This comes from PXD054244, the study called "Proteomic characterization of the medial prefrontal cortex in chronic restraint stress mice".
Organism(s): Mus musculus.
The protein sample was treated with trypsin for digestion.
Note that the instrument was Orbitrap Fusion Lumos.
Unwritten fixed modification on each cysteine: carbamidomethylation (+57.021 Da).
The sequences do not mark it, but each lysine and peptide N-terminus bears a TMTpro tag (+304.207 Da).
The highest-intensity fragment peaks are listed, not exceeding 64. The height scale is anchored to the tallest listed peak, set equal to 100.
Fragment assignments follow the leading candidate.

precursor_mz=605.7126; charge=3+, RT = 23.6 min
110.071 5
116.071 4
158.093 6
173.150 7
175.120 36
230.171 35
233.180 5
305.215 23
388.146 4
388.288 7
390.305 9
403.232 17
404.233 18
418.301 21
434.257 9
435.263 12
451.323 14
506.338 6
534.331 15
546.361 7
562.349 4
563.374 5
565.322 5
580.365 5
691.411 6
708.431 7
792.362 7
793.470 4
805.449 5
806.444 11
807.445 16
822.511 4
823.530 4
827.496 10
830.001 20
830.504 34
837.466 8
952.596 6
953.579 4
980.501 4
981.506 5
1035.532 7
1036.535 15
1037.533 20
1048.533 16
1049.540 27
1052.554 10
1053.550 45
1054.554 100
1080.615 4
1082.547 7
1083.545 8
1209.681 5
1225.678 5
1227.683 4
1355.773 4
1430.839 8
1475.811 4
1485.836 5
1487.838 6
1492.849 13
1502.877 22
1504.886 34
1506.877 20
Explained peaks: y1 +K 451.323, y2 +E 580.365, y3 +Q 708.431, y4 +E 837.466, b1 +L 418.301, b2 +Q 546.361, y2-18 562.349, a1 390.305, cleaved tag 305.215
Sequence: LQKEQEK (fairly confident)
Mods: only the fixed ones
Chemical formula: C62[13C]21H142N14[15N]6O23
Theoretical neutral mass: 1814.1083 Da
Precursor mass error: +4.2 ppm
Intensity explained: 12%
Bonds covered: 6 of 6
Neutral mass: 1814.116 Da
Stretches of unproven order: none